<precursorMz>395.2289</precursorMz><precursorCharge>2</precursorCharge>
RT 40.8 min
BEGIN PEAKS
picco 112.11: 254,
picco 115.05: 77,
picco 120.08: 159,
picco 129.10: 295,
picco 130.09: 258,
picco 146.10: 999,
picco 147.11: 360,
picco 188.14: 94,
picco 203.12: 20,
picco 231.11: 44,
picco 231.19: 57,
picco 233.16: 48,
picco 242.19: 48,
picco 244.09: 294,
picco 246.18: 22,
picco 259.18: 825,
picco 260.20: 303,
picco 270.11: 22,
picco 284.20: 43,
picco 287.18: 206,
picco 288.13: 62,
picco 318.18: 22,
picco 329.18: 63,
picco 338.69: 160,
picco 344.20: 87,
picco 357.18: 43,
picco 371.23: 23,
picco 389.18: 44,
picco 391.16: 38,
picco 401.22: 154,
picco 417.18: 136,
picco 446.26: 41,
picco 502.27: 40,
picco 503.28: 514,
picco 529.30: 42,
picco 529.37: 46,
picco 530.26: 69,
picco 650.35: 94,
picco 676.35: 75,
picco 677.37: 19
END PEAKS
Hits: {"[+26.0157]-IFGGEIK": "very likely, 90%"}
Calculated mass: 788.4432 Da
Precursor mass error: +0.0 ppm
Explained intensity: 67%
Bonds covered: 6 of 6
Protein: Protein disulfide-isomerase (P4HB, P07237)
Location: 248-254
Species: Homo sapiens
Neutral mass: 788.443 Da
Order not fixed by the main ion series: none
What each peak is: a2 = 259.18; y5 = 503.28; y1 = 147.11; y2 = 260.20; y1-18 = 129.10; int GGE = 244.09; y1-17 = 130.09; a1 = 112.11; b2 = 287.18; imm. F = 120.08; b4 = 401.22; y6 = 650.35; b3 = 344.20; int GG = 115.05; b5 = 530.26; y2-18 = 242.19; int GGEI = 357.18; y4 = 446.26; a5 = 502.27; int FGGE = 391.16; y3-18 = 371.23

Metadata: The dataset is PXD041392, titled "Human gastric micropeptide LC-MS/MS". This sample is of Homo sapiens origin. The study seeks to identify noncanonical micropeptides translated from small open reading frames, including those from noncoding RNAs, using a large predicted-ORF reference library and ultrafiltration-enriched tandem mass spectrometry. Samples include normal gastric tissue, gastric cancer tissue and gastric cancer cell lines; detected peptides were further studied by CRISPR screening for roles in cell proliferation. Proteins were digested with trypsin. Fragmentation: HCD; instrument: Orbitrap Fusion Lumos.